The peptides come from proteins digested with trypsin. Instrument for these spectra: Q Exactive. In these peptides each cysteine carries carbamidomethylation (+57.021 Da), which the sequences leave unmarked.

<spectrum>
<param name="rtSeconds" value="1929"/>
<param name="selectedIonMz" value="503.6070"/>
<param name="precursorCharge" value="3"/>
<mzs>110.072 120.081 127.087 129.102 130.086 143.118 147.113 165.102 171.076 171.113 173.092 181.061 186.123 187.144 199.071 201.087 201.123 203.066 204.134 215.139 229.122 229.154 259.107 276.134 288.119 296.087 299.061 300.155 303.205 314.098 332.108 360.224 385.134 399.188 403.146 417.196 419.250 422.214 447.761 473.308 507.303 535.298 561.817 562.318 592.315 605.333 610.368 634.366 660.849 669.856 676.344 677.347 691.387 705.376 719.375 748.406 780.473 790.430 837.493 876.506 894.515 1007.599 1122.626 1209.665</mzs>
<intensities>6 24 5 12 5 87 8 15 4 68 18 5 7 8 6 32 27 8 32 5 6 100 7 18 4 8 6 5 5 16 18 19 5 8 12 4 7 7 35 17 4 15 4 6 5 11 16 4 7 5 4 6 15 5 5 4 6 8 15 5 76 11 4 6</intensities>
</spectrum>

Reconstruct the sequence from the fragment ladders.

The precursor's neutral mass is 1507.799 Da, given m/z 503.6070 and charge 3+.

y ions: C-terminus first, starting mass water plus a proton (19.018):
y1 147.113: +128.095 = K
y2 204.134: +57.021 = G
y3 303.205: +99.071 = V
y4 360.224: +57.019 = G
y5 473.308: +113.084 = L/I
y6 610.368: +137.060 = H
y8 780.473: +170.105 = a gap consistent with A + V, or G + L/I
y9 837.493: +57.020 = G
y10 894.515: +57.022 = G
y11 1007.599: +113.084 = L/I
y12 1122.626: +115.027 = D
y13 1209.665: +87.039 = S
Remainder from the last y ion to MH+: 299.14 = residues left unassigned

Start at 1.007 (a proton) and follow the b series from the N-terminus:
b2 171.113: +170.106 = a gap consistent with A + V, or G + L/I
b3 300.155: +129.042 = E

So far the sequence reads (170.106 Da)ESDLGG(170.105 Da)HLGVGK, with masses in place of the unread parts. Each L may be isoleucine.

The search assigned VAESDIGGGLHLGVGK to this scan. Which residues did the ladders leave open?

VA accounts for the 170.106 gap (calc. 170.106).
GL accounts for the 170.105 gap (calc. 170.106).
The whole peptide comes to 1507.799 Da, against 1507.799 measured.

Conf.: 99%
Fragment assignments: 143.118 [a2], 894.515 [y10], 171.113 [b2], 447.761 [y10^2], 201.087 [internal-AE], 204.134 [y2], 360.224 [y4], 173.092 [internal-AE-CO], 332.108 [internal-ESD], 473.308 [y5], 610.368 [y6], 314.098 [internal-ESD-H2O], 837.493 [y9], 403.146 [internal-AESD], 129.102 [y1-H2O], 605.333 [y13^2], 1007.599 [y11], 147.113 [y1], 203.066 [internal-SD], 419.250 [y9^2], 186.123 [y2-H2O], 660.849 [y14-H2O^2], 780.473 [y8], 110.072 [H immonium], 562.318 [y12^2 iso1], 1209.665 [y13], 130.086 [y1-NH3], 300.155 [b3], 705.376 [y15^2], 303.205 [y3], 669.856 [y14^2], 1122.626 [y12], 561.817 [y12^2], 288.119 [internal-AES]